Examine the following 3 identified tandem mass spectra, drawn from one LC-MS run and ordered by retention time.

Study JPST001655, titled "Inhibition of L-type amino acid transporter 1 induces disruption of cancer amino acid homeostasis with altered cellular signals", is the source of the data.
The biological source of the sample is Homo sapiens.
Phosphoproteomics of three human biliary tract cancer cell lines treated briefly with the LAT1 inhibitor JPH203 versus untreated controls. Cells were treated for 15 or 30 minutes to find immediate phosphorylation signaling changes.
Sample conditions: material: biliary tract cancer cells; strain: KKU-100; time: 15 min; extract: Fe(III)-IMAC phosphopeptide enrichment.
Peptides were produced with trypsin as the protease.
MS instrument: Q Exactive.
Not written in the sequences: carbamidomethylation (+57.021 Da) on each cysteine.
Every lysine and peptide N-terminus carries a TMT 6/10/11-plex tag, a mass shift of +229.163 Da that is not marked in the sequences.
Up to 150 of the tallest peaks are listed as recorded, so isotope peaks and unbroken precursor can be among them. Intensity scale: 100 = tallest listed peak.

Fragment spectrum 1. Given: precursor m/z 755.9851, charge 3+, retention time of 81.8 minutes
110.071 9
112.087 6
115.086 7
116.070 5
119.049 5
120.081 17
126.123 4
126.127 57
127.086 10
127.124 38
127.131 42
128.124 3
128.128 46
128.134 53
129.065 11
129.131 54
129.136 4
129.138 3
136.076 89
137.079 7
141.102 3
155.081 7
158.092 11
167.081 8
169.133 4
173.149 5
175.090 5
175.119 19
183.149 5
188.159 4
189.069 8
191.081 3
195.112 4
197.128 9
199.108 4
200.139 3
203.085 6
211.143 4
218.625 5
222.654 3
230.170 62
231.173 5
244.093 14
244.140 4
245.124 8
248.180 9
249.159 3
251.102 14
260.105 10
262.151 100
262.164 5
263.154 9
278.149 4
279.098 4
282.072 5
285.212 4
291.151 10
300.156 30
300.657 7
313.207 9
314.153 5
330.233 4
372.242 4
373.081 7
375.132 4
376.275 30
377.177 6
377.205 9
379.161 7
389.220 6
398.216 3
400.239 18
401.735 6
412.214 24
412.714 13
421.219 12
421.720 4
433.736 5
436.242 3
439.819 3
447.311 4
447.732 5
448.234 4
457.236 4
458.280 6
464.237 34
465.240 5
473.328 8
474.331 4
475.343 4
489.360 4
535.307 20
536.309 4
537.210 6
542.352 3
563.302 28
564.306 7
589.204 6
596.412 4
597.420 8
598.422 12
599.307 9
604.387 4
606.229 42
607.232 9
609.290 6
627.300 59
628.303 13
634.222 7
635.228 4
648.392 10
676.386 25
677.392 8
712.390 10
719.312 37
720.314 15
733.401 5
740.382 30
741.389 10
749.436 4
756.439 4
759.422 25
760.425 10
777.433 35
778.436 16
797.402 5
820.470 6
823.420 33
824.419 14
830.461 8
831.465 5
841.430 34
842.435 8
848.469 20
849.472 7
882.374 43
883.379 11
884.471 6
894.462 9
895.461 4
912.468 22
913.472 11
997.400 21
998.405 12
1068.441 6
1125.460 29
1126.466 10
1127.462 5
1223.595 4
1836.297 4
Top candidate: M[Oxidation]SYLTAMGADYLS[Phospho]CDSR
Confidence: very strong
Mods: oxidation on M1 and phosphorylation on S13; Chemical formula: C88[13C]4H146N22[15N]O35PS3; Bonds covered: 10 of 16; From protein: Tight junction protein 2 (TJP2, Q9UDY2); Organism: Homo sapiens; Neutral mass: 2264.933 Da
Annotation: y2 at 262.151, imm Y at 136.076, whole tag at 230.170, b3 at 627.300, reporter at 126.127, reporter at 129.131, reporter at 128.134, reporter at 128.128, y7-H3PO4 at 882.374, reporter at 127.131, y5-H3PO4 at 606.229, reporter at 127.124, y6-H3PO4 at 719.312, b5-CH4SO at 777.433, b2 at 464.237, b5 at 841.430, b5-H2O at 823.420, b4 at 740.382, y10-H3PO4 at 1125.460, b3-CH4SO at 563.302, b4-CH4SO at 676.386, b6 at 912.468, y8-H3PO4 at 997.400, b6-CH4SO at 848.469, y1 at 175.119, b2-CH4SO at 400.239, b5-CH4SO isotope at 778.436, y6-H3PO4 isotope at 720.314, int. GAD at 244.093, int. SY at 251.102, b5-H2O isotope at 824.419, b3 isotope at 628.303, y8-H3PO4 isotope at 998.405, int. GA at 129.065, y7-H3PO4 isotope at 883.379, y1-NH3 at 158.092, b6 isotope at 913.472, y10-H3PO4 isotope at 1126.466, a4 at 712.390, y4-H2O++ at 260.105, b4 isotope at 741.389, y2 isotope at 263.154, b1 at 377.205, a3 at 599.307, b6-H2O at 894.462, y5-H3PO4 isotope at 607.232, int. MG at 189.069, b4-CH4SO isotope at 677.392, b5 isotope at 842.435, y2-NH3 at 245.124, b6-CH4SO isotope at 849.472, b3-CH4SO isotope at 564.306, imm Y isotope at 137.079, imm R-NH3 at 112.087, a6 at 884.471, y3 at 377.177, y9-H3PO4 at 1068.441, int. AM at 203.085, b3-H2O at 609.290, y4 at 537.210, whole tag isotope at 231.173, b2 isotope at 465.240, y10-H3PO4 2nd isotope at 1127.462, int. AM-CO at 175.090, reporter at 129.136, reporter at 126.123, int. MGAD at 375.132, y2-H2O at 244.140, b6-H2O isotope at 895.461, int. DY at 279.098, a2 at 436.242, reporter at 129.138, reporter at 128.124

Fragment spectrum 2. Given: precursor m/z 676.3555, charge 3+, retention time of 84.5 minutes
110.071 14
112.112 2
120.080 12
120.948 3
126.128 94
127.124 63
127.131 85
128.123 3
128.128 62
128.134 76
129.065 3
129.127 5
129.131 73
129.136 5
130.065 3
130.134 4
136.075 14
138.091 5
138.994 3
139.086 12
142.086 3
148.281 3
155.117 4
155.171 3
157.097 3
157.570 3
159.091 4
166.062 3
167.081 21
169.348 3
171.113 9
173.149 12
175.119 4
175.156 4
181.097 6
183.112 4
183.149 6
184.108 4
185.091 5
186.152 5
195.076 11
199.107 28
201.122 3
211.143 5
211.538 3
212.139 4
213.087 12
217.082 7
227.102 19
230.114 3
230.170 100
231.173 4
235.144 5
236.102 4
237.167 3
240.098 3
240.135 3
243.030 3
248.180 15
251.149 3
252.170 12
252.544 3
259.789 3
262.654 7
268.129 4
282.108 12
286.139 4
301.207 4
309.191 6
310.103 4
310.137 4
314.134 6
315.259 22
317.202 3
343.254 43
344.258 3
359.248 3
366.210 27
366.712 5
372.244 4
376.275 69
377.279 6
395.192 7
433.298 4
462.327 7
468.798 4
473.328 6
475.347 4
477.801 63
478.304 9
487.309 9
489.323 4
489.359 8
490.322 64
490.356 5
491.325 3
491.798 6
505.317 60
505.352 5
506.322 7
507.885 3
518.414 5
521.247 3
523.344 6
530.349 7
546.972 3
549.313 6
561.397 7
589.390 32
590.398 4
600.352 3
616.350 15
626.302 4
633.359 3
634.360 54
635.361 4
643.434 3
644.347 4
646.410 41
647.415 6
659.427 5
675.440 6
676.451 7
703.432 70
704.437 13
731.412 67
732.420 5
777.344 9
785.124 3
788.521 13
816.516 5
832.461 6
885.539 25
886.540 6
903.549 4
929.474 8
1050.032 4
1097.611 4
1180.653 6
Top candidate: IFVGGLS[Phospho]PDTPEEK
Confidence: very strong
Mods: phosphorylation on S7; Chemical formula: C83[13C]8H146N17[15N]2O30P; Bonds covered: 11 of 13; From protein: Heterogeneous nuclear ribonucleoprotein D0 (HNRNPD, Q14103); Organism: Homo sapiens; Neutral mass: 2026.045 Da
Annotation: whole tag at 230.170, reporter at 126.128, reporter at 127.131, reporter at 128.134, reporter at 129.131, b5 at 703.432, y1 at 376.275, y4 at 731.412, b2 at 490.322, reporter at 127.124, reporter at 128.128, y2 at 505.317, y3 at 634.360, b1 at 343.254, b4 at 646.410, b3 at 589.390, int. TP at 199.107, y4++ at 366.210, b7-H3PO4 at 885.539, a1 at 315.259, int. PE at 227.102, y3-H2O at 616.350, b5 isotope at 704.437, a6 at 788.521, imm F at 120.080, int. PD at 213.087, y2-H2O at 487.309, int. GL at 171.113, y6-H2O at 929.474, y2 isotope at 506.322, a2 at 462.327, a3 at 561.397, int. DT at 217.082, int. TP-H2O at 181.097, y5 at 832.461, y1 isotope at 377.279, a5 at 675.440, b7-H3PO4 isotope at 886.540, b4 isotope at 647.415, int. PDT at 314.134, reporter at 129.136, y4 isotope at 732.420, int. PD-CO at 185.091, b6 at 816.516, y4++ isotope at 366.712, reporter at 129.127, whole tag isotope at 231.173, b9-H3PO4 at 1097.611, reporter at 130.134, b3 isotope at 590.398, y3 isotope at 635.361, reporter at 128.123, b2 isotope at 491.325, y1-NH3 at 359.248, b1 isotope at 344.258, int. VG at 157.097

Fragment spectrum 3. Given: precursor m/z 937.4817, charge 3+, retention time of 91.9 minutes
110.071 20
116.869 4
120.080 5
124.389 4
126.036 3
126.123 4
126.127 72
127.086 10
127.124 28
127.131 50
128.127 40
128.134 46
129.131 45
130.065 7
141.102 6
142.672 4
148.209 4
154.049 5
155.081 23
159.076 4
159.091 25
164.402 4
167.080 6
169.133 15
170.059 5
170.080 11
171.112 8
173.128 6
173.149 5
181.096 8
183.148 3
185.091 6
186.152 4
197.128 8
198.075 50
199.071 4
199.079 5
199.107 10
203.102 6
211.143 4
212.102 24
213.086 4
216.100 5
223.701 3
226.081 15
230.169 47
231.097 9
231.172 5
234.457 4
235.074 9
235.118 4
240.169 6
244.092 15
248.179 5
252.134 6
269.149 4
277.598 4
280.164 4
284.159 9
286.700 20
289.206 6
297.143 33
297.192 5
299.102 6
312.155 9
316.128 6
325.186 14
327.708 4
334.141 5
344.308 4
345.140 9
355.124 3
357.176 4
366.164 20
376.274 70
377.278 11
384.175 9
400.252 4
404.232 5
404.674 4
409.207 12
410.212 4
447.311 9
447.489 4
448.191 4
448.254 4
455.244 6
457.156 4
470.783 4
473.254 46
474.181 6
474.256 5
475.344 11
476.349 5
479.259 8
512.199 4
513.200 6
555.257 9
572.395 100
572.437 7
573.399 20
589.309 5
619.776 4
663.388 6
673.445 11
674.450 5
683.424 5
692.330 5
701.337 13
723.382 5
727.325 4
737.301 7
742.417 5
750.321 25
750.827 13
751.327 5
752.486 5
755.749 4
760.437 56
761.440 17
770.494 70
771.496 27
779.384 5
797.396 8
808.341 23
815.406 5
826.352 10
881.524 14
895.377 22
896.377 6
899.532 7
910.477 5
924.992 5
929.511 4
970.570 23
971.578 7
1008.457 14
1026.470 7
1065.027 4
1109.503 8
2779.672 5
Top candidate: SSS[Phospho]PSASLTENELLWEPTPVK
Confidence: very strong
Mods: phosphorylation on S3; Chemical formula: C116[13C]8H199N26[15N]2O43P; Bonds covered: 9 of 20; From protein: Isoform 3 of Histone-lysine N-methyltransferase NSD2 (NSD2, O96028-3); Organism: Homo sapiens; Neutral mass: 2809.423 Da
Annotation: y3 at 572.395, reporter at 126.127, y5 at 770.494, y1 at 376.274, reporter at 127.131, whole tag at 230.169, reporter at 128.134, b3-H3PO4 at 473.254, reporter at 129.131, reporter at 128.127, reporter at 127.124, y5 isotope at 771.496, imm W at 159.091, b6-H2O at 808.341, b7-H2O at 895.377, y3 isotope at 573.399, y3++ at 286.700, b8-H2O at 1008.457, y6-H2O at 881.524, y4 at 673.445, y1 isotope at 377.278, y2 at 475.344, b6 at 826.352, int. TEN at 345.140, b9-H2O at 1109.503, y6 at 899.532, b5-H2O at 737.301, b8 at 1026.470, int. TENE at 474.181, b7-H2O isotope at 896.377, a1 at 289.206, b3-H3PO4 isotope at 474.256, b2 at 404.232, y4 isotope at 674.450, y5-H2O at 752.486, y2 isotope at 476.349, whole tag isotope at 231.172, b7-H3PO4 at 815.406, reporter at 126.123, int. NEL at 357.176